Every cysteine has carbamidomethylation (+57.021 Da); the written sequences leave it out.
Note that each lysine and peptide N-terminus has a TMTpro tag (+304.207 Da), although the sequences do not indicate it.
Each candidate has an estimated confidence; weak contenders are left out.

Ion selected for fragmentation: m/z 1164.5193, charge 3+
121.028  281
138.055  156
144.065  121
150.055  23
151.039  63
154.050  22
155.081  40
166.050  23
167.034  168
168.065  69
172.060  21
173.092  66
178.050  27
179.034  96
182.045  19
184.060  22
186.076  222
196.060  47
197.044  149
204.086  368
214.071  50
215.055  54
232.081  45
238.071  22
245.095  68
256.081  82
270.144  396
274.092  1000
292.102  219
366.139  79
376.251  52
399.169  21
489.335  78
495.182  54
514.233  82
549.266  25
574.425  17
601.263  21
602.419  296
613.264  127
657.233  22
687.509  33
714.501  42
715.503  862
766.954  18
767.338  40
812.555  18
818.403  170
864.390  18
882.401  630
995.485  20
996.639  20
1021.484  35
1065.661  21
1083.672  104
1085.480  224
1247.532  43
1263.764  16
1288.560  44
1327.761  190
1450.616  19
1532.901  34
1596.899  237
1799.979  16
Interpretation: ALLIPPSSPM[Oxidation]PGP plus O-linked sugar of composition HexNAc2Hex2NeuAc4 (+1894.646 Da), site not determined
Estimated confidence: 90%
Neutral mass: 3490.536 Da
Fragment matches: 274.092 = oxonium NeuAc-H2O | 715.503 = b4 | 882.401 = y9 | 270.144 = y3 | 204.086 = oxonium HexNAc | 602.419 = b3 | 1596.899 = Y0 | 186.076 = oxonium HexNAc-H2O | 292.102 = oxonium NeuAc | 1327.761 = b10 | 818.403 = y9-CH4SO | 138.055 = oxonium HexNAc fragment | 613.264 = int PPSSPM[Oxidation] | 144.065 = oxonium HexNAc fragment | 1083.672 = b8 | 514.233 = y5 | 366.139 = oxonium HexHexNAc | 489.335 = b2 | 168.065 = oxonium HexNAc-2H2O | 245.095 = int PM[Oxidation] | 173.092 = y2 | 376.251 = b1 | 155.081 = y2-H2O | 767.338 = y8-H2O | 687.509 = a4 | 657.233 = oxonium HexHexNAcNeuAc | 399.169 = y4-H2O | 601.263 = y6 | 1065.661 = b8-H2O | 996.639 = b7 | 995.485 = y10 | 864.390 = y9-H2O | 812.555 = b5 | 574.425 = a3 | 1263.764 = b10-CH4SO | 1799.979 = Y1

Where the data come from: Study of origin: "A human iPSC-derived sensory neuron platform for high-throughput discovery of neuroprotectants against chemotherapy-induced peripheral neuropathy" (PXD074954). The specimen is from Homo sapiens. Conditions of this sample: run type: fraction series; extract: Fe-NTA phosphopeptide enrichment; fraction: 18. Protease for the digest: trypsin. Note that the data were acquired on Orbitrap Ascend with HCD fragmentation.